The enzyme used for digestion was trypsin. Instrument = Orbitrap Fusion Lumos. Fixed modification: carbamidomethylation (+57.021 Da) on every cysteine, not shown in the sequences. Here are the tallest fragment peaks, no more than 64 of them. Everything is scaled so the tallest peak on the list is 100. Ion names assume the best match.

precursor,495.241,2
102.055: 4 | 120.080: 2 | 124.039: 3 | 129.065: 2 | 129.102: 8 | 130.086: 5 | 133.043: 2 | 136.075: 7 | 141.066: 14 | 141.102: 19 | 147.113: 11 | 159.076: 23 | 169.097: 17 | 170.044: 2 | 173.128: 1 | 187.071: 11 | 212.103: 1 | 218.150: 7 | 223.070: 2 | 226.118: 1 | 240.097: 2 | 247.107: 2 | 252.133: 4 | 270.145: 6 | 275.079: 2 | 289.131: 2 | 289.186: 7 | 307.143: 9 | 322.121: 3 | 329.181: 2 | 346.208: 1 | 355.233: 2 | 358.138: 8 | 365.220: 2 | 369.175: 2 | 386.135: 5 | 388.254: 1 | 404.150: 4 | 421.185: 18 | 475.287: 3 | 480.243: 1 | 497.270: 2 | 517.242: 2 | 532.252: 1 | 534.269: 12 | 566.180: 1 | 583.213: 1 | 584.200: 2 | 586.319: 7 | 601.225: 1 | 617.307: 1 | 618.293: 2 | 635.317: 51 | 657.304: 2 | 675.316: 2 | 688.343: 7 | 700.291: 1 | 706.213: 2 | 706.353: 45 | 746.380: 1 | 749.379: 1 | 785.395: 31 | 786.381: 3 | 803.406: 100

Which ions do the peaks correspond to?
y1 +K (147.113), y2 +C (307.143), y3 +N (421.185), y4 +L (534.269), y5 +T (635.317), y6 +A (706.353), y7 +P (803.406), b2 +GE (187.071), y1-H2O (129.102), y1-NH3 (130.086), y2-H2O (289.131), y4-NH3 (517.242), y5-H2O (617.307), y5-NH3 (618.293), y6-H2O (688.343), y7-H2O (785.395), y7-NH3 (786.381), a2 (159.076), internal PA-CO (141.102), internal PA (169.097), internal PAT-H2O (252.133), internal PAT (270.145), internal NC (275.079), internal TLN (329.181), internal PATLN (497.270), internal PATLNC (657.304), Imm-E (102.055), Imm-C(cam) (133.043)

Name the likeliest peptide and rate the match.
GEPATLNCK
Conf.: 0.99

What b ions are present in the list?
b2.